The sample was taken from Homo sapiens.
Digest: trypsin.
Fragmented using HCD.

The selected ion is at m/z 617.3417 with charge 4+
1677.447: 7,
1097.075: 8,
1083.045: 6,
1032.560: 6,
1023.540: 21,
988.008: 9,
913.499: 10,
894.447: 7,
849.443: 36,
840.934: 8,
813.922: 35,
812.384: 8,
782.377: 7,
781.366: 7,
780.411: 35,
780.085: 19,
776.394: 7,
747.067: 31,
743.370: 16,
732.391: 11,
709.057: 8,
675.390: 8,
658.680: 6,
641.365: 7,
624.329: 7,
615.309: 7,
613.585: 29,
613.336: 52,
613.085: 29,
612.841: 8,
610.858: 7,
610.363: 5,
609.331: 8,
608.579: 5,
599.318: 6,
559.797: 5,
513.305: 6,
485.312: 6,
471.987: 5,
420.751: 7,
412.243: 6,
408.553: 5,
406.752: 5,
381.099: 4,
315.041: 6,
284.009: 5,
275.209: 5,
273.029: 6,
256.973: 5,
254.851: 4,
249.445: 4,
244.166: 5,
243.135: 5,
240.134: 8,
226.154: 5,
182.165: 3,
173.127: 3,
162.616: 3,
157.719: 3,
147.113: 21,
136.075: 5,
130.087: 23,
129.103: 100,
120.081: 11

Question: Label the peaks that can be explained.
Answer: 147.113 y1 +K; 275.209 y2 +K; 610.363 y10^2; 732.391 y12^2 +DE; 813.922 y13^2 +Y; 849.443 y14^2 +A; 913.499 y15^2 +K; 609.331 y15^3; 747.067 y19^3; 780.085 y20^3 +V; 513.305 b5; 641.365 b6 +Q; 420.751 b8^2 +KA; 559.797 b10^2 +YD; 624.329 b11^2 +E; 658.680 b17^3; 129.103 y1-H2O; 130.087 y1-NH3; 840.934 y14-NH3^2; 412.243 b8-NH3^2; 615.309 b11-H2O^2; 485.312 a5; 612.841 p-H2O^4; 613.085 p-NH3^4; 243.135 int(EL); 120.081 F immonium; 136.075 Y immonium; 613.336 p-NH3^4+i; 613.585 p-NH3^4+2i

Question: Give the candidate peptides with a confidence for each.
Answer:
* KVDGIQKAYDELRLQSEAFKK [very high]

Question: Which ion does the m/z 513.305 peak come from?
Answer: The signal at m/z 513.305 is annotated b5: the first 5 residues (KVDGI), charge 1+.

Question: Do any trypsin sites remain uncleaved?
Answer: 4 altogether: after K1, K7, R13 and K20.